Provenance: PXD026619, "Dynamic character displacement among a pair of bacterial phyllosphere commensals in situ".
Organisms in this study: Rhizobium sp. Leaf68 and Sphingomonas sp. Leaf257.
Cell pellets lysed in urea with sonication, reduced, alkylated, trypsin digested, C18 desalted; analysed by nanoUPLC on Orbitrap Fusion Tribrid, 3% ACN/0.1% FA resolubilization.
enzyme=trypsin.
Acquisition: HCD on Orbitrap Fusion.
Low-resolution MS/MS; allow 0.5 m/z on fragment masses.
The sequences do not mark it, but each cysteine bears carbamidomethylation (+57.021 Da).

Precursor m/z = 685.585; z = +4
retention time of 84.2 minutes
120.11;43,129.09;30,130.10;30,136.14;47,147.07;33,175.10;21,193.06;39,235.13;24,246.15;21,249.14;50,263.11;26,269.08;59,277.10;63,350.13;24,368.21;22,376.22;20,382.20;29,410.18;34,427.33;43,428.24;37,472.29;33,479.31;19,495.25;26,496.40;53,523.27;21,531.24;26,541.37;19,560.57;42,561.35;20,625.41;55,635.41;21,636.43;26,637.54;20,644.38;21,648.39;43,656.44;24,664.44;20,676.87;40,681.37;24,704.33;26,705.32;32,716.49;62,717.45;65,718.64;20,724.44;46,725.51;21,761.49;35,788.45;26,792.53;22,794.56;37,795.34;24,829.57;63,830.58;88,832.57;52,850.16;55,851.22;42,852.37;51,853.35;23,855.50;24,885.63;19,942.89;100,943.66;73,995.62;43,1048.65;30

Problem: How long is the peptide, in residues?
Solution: The peptide has 24 residues.

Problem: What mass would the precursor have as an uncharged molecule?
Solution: Mass (neutral) 2738.311 Da, computed as (m/z − 1.00728) × 4.

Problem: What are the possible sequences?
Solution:
1. HMVYLSGLTDHTVEDADMVEHIVK - 99%

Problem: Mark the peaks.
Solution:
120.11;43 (?),129.09;30 (y1-H2O),130.10;30 (?),136.14;47 (immonium Y),147.07;33 (y1),175.10;21 (?),193.06;39 (?),235.13;24 (?),246.15;21 (y2),249.14;50 (?),263.11;26 (?),269.08;59 (b2),277.10;63 (?),350.13;24 (b3-H2O),368.21;22 (b3),376.22;20 (?),382.20;29 (?),410.18;34 (?),427.33;43 (?),428.24;37 (?),472.29;33 (?),479.31;19 (y4-NH3),495.25;26 (?),496.40;53 (y4),523.27;21 (?),531.24;26 (b4),541.37;19 (?),560.57;42 (?),561.35;20 (?),625.41;55 (y5),635.41;21 (?),636.43;26 (?),637.54;20 (?),644.38;21 (b5),648.39;43 (?),656.44;24 (?),664.44;20 (?),676.87;40 (?),681.37;24 (prec-H2O++++),704.33;26 (?),705.32;32 (?),716.49;62 (?),717.45;65 (?),718.64;20 (?),724.44;46 (y6),725.51;21 (y6 isotope),761.49;35 (?),788.45;26 (b7),792.53;22 (b14++),794.56;37 (b21+++),795.34;24 (?),829.57;63 (?),830.58;88 (?),832.57;52 (?),850.16;55 (b15++),851.22;42 (?),852.37;51 (?),853.35;23 (?),855.50;24 (y7),885.63;19 (b16++),942.89;100 (b17++),943.66;73 (?),995.62;43 (?),1048.65;30 (y19++)

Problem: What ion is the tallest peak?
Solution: It is b17++ at m/z 942.89: the first 17 residues (HMVYLSGLTDHTVEDAD), charge 2+.

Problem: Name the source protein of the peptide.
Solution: Flavodoxin-dependent (E)-4-hydroxy-3-methylbut-2-enyl-diphosphate synthase (ispG, A0ABU5LV45, Sphingomonas sanguinis), residues 330 to 353.